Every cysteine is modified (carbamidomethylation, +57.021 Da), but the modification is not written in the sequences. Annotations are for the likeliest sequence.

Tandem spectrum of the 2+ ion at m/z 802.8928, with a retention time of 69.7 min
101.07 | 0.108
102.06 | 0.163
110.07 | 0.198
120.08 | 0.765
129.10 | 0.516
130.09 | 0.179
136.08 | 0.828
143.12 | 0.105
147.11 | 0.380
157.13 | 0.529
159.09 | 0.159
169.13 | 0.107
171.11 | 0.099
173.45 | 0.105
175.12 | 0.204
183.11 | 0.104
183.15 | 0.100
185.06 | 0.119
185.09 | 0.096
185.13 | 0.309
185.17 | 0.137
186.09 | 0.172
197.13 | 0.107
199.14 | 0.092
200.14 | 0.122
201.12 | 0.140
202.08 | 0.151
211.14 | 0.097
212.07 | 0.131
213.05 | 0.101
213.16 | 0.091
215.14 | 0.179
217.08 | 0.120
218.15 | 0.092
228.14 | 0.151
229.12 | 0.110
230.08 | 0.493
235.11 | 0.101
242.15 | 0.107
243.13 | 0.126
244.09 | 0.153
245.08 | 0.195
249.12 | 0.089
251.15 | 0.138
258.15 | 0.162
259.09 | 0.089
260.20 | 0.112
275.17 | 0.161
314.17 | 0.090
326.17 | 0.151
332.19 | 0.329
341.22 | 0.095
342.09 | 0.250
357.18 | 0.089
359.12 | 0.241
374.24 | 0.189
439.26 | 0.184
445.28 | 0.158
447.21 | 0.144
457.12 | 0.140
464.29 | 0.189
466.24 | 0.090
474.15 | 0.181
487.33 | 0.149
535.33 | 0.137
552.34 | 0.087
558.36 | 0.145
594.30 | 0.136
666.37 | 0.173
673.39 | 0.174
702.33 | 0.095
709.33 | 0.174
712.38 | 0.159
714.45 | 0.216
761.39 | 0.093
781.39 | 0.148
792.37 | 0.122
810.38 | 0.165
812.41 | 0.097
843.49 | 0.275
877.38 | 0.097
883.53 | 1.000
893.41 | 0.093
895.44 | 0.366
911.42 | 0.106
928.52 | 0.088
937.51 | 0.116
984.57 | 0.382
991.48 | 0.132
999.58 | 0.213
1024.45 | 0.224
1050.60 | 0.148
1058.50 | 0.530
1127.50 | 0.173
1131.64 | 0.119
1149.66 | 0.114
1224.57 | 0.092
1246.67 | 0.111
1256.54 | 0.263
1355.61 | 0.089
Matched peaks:
102.06	Imm-E
120.08	Imm-F
129.10	y(1)-H2O
130.09	y(1)-NH3
147.11	y(1)
200.14	y(2)-H2O
201.12	y(2)-NH3
202.08	a(2)
212.07	b(2)-H2O
213.05	b(2)-NH3
218.15	y(2)
230.08	b(2)
326.17	int PID
332.19	y(3)
341.22	int LIN
342.09	b(3)-NH3
359.12	b(3)
439.26	int PIDL
445.28	y(4)
457.12	b(4)-NH3
474.15	b(4)
552.34	int PIDLI
558.36	y(5)
673.39	y(6)
883.53	y(8)
984.57	y(9)
1131.64	y(10)
1246.67	y(11)
Proposed peptides:
* DNEDFTPIDLINAK - near certain, 99%
Modified residues: none
Monoisotopic mass: 1603.7730 Da
Error: -1.2 ppm
Intensity explained: 37%
Backbone bonds with an ion: 11 of 13
Measured neutral mass: 1603.771 Da
Residues whose order the peaks leave open: D1-N2, P7-I8
Apparently also in the isolation window: AIEEPLRQIVANAGVEGAVIVQK [z=3] - b(2) 185.13, y(2) 275.17, b(3) 314.17, y(3) 374.24, y(4) 487.33, y(7) 714.45, y(8) 843.49, b(8) 937.51, y(10) 999.58, b(9) 1050.60, b(10) 1149.66

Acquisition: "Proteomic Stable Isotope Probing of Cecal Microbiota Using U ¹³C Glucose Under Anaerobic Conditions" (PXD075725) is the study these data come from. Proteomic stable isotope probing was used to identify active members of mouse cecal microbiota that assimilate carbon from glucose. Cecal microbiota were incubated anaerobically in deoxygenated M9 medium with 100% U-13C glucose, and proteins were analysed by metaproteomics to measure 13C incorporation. Sample conditions: organism: mouse cecal microbiota; treatment: 100% U-13C glucose labelling; medium: deoxygenated M9 medium with 0.3 g/L sodium thioglycolate; setting: anaerobic incubation. Protein digestion was performed with trypsin. Acquired on Orbitrap Fusion Lumos with HCD.